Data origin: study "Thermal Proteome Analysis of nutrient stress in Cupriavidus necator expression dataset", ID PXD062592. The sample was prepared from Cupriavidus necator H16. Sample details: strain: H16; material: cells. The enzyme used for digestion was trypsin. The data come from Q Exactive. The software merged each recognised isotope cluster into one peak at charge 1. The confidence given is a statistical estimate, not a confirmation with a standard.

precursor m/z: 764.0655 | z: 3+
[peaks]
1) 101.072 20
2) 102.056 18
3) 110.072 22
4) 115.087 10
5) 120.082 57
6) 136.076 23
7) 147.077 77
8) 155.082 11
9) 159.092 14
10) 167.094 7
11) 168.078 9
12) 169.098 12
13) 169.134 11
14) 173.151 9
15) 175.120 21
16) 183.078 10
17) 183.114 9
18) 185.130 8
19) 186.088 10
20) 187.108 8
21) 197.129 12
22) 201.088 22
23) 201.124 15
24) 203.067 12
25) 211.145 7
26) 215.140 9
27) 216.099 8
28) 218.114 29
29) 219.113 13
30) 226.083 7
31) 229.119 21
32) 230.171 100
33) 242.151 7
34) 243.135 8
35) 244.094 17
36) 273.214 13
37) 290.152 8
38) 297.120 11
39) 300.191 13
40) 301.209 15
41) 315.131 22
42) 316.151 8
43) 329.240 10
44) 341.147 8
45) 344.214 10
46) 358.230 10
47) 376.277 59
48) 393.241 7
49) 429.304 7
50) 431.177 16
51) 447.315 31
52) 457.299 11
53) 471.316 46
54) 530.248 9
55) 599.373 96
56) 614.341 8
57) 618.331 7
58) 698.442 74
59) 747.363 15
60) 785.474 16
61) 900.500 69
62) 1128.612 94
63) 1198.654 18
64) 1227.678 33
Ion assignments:
m/z 147.077: y1 +Q
m/z 218.114: y2 +A
m/z 301.209: b1 +(tmt)-A
m/z 358.230: b2 +G
m/z 471.316: b3 +L
m/z 599.373: b4 +Q
m/z 698.442: b5 +V
m/z 785.474: b6 +S
m/z 900.500: b7 +D
m/z 1128.612: b9 +LD
m/z 1227.678: b10 +V
m/z 201.088: y2-17
m/z 273.214: a1
m/z 169.098: int(VS-18)
m/z 186.088: int(AN)
m/z 187.108: int(VS)
m/z 201.124: int(DL-28)
m/z 203.067: int(SD)
m/z 215.140: int(IE-28)
m/z 216.099: int(NE-28)
m/z 219.113: int(AF)
m/z 226.083: int(NE-18)
m/z 229.119: int(DL)
m/z 242.151: int(LQ)
m/z 243.135: int(IE)
m/z 244.094: int(NE)
m/z 290.152: int(AFA)
m/z 297.120: int(EAN-18)
m/z 315.131: int(EAN)
m/z 316.151: int(SDL)
m/z 431.177: int(SDLD)
m/z 101.072: immonium Q
m/z 102.056: immonium E
m/z 120.082: immonium F
m/z 230.171: tag ion
Candidates: {"(tmt)-AGLQVSDLDVIEANEAFAAQ": "secure, 99%"}
Precursor error: +2.4 ppm | Intensity explained: 72% | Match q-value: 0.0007 | Protein: Beta-ketothiolase BktB (bktB, Q0KBP1) | Location: 305-324 | Organism: Cupriavidus necator | Cleavage: one end was not made by the enzyme | Residues whose order the peaks leave open: L8-D9, I11-A18